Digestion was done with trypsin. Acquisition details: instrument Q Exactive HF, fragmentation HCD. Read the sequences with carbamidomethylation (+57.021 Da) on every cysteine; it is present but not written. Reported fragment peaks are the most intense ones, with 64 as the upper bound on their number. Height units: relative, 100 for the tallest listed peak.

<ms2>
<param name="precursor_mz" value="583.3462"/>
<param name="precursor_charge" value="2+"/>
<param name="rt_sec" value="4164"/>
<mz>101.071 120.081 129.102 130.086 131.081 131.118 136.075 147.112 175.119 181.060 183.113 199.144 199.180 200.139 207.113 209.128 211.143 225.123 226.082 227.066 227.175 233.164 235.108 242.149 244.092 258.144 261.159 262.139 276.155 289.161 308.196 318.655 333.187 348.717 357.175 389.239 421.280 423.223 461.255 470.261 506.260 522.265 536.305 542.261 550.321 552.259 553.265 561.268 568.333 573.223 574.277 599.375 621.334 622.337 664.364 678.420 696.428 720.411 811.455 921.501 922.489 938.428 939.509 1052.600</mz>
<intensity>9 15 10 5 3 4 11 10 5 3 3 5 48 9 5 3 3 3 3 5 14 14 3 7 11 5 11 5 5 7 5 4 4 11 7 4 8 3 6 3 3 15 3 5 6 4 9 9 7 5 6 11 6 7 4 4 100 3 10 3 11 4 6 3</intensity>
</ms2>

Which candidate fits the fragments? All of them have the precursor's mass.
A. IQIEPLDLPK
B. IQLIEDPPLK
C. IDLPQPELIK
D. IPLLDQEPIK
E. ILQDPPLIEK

E, i.e. ILQDPPLIEK. Matching b and y ions: 4 for A, 4 for B, 4 for C, 3 for D and 12 for E.

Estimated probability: 0.99
Explained peaks:
- y6, 696.428
- a2, 199.180
- b2, 227.175
- y6(2+), 348.717
- QD internal, 244.092
- y8-NH3, 922.489
- y5, 599.375
- y1-H2O, 129.102
- y1, 147.112
- y7, 811.455
- Imm-Q, 101.071
- PPLI internal, 421.280
- LQD internal, 357.175
- LQ internal, 242.149
- y8-H2O(2+), 461.255
- PPLIE internal, 550.321
- y8, 939.509
- y2, 276.155
- y1-NH3, 130.086
- PPL internal, 308.196
- y2-H2O, 258.144
- b6, 664.364
- y3, 389.239
- y6-H2O, 678.420
- y9, 1052.600
- PL internal, 211.143
- b4, 470.261
- y8-H2O, 921.501
- DPPL internal, 423.223